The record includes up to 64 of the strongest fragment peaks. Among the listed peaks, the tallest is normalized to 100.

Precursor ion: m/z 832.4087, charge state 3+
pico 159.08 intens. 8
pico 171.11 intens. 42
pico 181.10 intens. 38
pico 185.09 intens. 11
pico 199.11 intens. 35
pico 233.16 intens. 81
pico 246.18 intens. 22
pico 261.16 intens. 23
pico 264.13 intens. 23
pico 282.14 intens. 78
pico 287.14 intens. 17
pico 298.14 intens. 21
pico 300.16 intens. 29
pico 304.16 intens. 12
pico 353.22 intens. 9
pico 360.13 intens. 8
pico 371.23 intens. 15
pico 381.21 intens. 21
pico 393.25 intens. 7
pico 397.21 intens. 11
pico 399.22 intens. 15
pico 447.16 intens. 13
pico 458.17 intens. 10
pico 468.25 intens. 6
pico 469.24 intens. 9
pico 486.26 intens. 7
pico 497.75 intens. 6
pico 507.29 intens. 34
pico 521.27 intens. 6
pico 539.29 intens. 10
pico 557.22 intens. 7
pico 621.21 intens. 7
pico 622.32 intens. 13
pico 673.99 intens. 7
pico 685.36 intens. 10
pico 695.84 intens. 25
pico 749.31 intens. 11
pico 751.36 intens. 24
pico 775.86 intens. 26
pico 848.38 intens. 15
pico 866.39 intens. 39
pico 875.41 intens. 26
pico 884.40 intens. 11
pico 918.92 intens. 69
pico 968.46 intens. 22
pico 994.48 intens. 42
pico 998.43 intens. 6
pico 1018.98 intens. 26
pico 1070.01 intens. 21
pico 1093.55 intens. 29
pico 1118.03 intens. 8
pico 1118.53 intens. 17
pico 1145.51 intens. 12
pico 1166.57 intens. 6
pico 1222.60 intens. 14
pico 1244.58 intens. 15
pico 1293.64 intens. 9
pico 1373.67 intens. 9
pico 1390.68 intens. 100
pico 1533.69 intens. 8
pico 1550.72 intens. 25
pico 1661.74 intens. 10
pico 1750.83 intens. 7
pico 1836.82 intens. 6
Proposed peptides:
- LFPTTVSAQC[Carbamidomethyl]PAEVKDEDNFVK	firm, 99%
Precursor error: -0.3 ppm
Share of listed intensity explained: 81%
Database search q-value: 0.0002
Protein match: Fetuin B (fetub, A0A1S3KK24)
Species: Salmo salar
Interpreted peaks:
y12 1390.68
a2 233.16
internal-PTT-H2O 282.14
y16^2+ 918.92
internal-PT-CO 171.11
y8 994.48
y7 866.39
internal-PT-H2O 181.10
internal-PT 199.11
y4 507.29
y9 1093.55
internal-PTT 300.16
y13^2+ 775.86
y15^2+ 875.41
y18^2+ 1018.98
y13 1550.72
y12^2+ 695.84
y6 751.36
b2 261.16
y17^2+ 968.46
y2 246.18
internal-PAE 298.14
y20^2+ M+1 1118.53
internal-SAQ 287.14
internal-PTTV 399.22
y7-H2O 848.38
y10 1222.60
y5 622.32
internal-SAQC[Carbamidomethyl] 447.16
internal-PAEV 397.21
internal-C[Carbamidomethyl]PAE 458.17
y14-NH3 1661.74
y11 1293.64
y12-NH3 1373.67
internal-AQC[Carbamidomethyl] 360.13
y13-NH3 1533.69
y20^2+ 1118.03
internal-SA 159.08
internal-PTTVS 486.26
y3 393.25
y8^2+ 497.75

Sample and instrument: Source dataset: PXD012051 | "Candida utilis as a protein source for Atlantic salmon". Sample organism: Salmo salar. The sample: material: blood plasma. Proteolysis: trypsin. MS instrument: Q Exactive.